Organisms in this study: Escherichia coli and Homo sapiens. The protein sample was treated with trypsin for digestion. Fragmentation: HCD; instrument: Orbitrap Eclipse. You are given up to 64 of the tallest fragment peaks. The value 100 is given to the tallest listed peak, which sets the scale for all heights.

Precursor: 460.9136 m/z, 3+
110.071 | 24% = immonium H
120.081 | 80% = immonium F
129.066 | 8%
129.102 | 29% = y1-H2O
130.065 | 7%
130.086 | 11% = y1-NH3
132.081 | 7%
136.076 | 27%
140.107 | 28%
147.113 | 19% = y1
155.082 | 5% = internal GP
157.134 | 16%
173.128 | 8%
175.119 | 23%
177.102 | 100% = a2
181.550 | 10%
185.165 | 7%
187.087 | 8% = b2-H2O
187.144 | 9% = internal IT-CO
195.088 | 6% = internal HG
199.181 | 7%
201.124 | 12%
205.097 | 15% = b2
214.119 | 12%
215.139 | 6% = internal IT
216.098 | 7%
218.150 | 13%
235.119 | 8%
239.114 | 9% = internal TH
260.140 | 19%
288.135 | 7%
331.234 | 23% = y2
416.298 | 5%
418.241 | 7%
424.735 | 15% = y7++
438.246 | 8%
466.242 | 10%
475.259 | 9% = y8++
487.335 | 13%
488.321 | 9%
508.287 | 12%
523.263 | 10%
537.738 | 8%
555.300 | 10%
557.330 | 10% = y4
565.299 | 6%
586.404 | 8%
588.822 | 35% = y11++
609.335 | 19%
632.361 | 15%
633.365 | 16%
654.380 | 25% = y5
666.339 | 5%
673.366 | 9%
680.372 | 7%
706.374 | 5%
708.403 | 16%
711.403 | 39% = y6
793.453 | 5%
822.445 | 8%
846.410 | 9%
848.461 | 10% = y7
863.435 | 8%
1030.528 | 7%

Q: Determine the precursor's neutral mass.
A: The m/z less the proton mass (1.00728), all multiplied by 3, is 1379.719 Da.

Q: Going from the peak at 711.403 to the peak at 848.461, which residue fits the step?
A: Gap: 137.058 | Match: histidine (H) | Residue mass: 137.059

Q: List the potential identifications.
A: GFGGITHGPPEK[+56.0262]K
Probability: 90%

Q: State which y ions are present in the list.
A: y1, y2, y4, y5, y6, y7, y8 and y11.